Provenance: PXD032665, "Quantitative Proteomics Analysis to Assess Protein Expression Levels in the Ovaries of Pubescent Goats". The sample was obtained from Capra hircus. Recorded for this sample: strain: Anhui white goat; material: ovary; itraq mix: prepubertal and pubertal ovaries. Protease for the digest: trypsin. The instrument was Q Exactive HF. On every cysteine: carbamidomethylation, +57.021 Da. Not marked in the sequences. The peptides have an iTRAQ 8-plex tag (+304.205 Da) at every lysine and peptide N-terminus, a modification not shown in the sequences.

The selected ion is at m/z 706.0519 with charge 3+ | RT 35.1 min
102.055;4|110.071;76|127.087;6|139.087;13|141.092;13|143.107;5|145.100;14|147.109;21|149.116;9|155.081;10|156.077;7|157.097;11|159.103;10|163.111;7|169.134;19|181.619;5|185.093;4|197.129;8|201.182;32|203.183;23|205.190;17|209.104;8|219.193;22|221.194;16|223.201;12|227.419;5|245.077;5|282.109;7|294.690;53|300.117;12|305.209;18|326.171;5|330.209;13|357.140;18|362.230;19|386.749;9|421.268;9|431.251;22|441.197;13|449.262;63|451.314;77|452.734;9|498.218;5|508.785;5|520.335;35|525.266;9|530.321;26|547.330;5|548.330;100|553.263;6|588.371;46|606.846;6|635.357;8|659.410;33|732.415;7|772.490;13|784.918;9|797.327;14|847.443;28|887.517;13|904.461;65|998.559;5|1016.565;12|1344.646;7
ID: GSVPSDGPVEDLAHK
Chance of being right: 99%
Modified residues: only the fixed ones; Molecular formula: C78[13C]14H150N24[15N]2O30; Calculated monoisotopic mass: 2115.1422 Da; Explained intensity: 72%; Bond coverage: 12 of 14; Measured neutral mass: 2115.134 Da; Order not shown by the fragments: P4-S5, P8-V9
Peaks accounted for:
ion	m/z
y(1)	451.314
y(2)	588.371
y(2)++	294.690
y(3)	659.410
y(3)++	330.209
y(4)	772.490
y(4)++	386.749
y(5)	887.517
y(6)	1016.565
y(6)++	508.785
y(8)++	606.846
y(9)++	635.357
y(12)++	784.918
b(1)	362.230
b(2)	449.262
b(3)	548.330
b(5)	732.415
b(6)	847.443
b(7)	904.461
b(11)	1344.646
y(6)-H2O	998.559
b(2)-H2O	431.251
b(3)-H2O	530.321
a(2)	421.268
a(3)	520.335
GP-CO internal	127.087
GP internal	155.081
AH internal	209.104
ED internal	245.077
PSD internal	300.117
PVE internal	326.171
PSDG internal	357.140
PVED internal	441.197
Imm-E	102.055
Imm-H	110.071
intact tag	305.209